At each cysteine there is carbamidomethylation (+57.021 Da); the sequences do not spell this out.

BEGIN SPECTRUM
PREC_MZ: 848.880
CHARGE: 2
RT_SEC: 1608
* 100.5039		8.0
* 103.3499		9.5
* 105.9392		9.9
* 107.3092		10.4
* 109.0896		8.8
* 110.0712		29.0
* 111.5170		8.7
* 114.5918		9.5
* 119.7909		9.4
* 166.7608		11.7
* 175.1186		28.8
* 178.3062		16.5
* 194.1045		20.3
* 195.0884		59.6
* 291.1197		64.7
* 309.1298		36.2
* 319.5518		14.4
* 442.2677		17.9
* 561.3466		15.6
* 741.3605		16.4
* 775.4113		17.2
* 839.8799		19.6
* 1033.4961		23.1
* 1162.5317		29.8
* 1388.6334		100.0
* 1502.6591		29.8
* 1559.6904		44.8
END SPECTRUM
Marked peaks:
y1 +R	175.1186
y6	775.4113
y8 +EE	1033.4961
y9 +E	1162.5317
y11 +PE	1388.6334
y12 +N	1502.6591
y13 +G	1559.6904
b2 +HG	195.0884
b3 +N	309.1298
b3-H2O	291.1197
parent-H2O++	839.8799
Imm-H	110.0712
Potential peptides: {"HGNPEEEEWLTAER": "99%"}
Elemental formula: C72H105N21O27
Theoretical neutral mass: 1695.7489 Da
Intensity explained: 72%
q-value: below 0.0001
Species: Homo sapiens

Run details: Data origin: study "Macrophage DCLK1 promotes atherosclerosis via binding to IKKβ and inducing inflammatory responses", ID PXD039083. organism=Homo sapiens. Sample conditions: strain: HEK293T; material: cell lysate immunoprecipitate; genotype: Flag-DCLK1 overexpression; extract: co-immunoprecipitation. The sample was digested using trypsin. How were the spectra acquired? On Q Exactive Plus, using HCD.